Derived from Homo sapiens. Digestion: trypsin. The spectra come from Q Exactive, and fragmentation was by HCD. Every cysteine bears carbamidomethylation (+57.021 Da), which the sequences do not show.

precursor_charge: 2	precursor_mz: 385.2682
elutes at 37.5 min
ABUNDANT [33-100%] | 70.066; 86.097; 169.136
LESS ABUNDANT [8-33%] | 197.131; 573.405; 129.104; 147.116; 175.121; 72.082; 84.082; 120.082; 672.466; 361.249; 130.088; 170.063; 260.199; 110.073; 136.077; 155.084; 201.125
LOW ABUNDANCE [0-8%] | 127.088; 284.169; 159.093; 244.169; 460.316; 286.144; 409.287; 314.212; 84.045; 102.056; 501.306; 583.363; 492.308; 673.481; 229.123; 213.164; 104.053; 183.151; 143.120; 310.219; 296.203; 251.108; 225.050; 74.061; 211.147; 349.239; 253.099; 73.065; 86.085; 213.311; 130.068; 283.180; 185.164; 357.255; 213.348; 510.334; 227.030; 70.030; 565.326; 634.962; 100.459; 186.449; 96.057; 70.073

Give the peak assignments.
147.116: y1 | 260.199: y2 | 361.249: y3 | 460.316: y4 | 573.405: y5 | 672.466: y6 | 197.131: b2 | 310.219: b3 | 409.287: b4 | 510.334: b5 | 129.104: y1-18 | 130.088: y1-17 | 169.136: a2 | 201.125: internal VT | 213.164: internal VI | 296.203: internal IVT-18 | 314.212: internal IVT | 70.066: imm. P | 72.082: imm. V | 74.061: imm. T | 84.082: imm. K-17 | 86.097: imm. L/I

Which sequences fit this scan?
1. PVIVTLK, probability 0.90
2. PVLVTLK, probability 0.10

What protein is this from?
Hypoxia up-regulated protein 1 (HYOU1, Q9Y4L1), residues 69 to 75 (not unique: other genes encoding it, 1).

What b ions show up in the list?
b2, b3, b4 and b5.

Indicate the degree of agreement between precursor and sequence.
The mass error is +14.2 ppm, as the calculated m/z is 385.2627.

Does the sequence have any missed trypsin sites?
No site was missed.